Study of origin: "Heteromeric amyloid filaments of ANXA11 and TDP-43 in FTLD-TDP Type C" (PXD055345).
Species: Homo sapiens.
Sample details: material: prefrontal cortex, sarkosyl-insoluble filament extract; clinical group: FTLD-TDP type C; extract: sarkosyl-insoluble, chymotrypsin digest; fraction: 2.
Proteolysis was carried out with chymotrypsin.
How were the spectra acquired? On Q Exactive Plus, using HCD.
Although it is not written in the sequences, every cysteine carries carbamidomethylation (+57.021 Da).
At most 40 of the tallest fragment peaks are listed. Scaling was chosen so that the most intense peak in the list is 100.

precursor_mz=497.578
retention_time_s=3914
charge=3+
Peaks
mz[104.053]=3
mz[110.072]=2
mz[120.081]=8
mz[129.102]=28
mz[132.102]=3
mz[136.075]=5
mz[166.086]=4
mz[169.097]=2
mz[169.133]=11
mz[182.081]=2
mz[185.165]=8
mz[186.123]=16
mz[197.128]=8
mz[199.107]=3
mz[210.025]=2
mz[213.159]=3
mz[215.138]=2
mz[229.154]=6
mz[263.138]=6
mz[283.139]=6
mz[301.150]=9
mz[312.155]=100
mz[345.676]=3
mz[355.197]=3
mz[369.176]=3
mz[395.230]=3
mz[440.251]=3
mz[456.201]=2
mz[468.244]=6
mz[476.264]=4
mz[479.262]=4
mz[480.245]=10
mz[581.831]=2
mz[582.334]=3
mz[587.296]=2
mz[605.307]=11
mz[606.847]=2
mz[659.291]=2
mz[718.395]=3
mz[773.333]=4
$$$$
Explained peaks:
132.102: y1 +L
476.264: y4 +RMG
605.307: y5 +E
718.395: y6 +L
659.291: b6
773.333: b7 +N
587.296: y5-H2O
456.201: b4-H2O
104.053: M immonium
Shortlist:
1. ERMGANNLERMGL - 90%
PTMs: none; Formula: C59H103N21O20S2; Explained intensity: 11%; Bond coverage: 5 of 12; From protein: Heterogeneous nuclear ribonucleoprotein M (HNRNPM, P52272); Protein's organism: Homo sapiens; Neutral mass: 1489.712 Da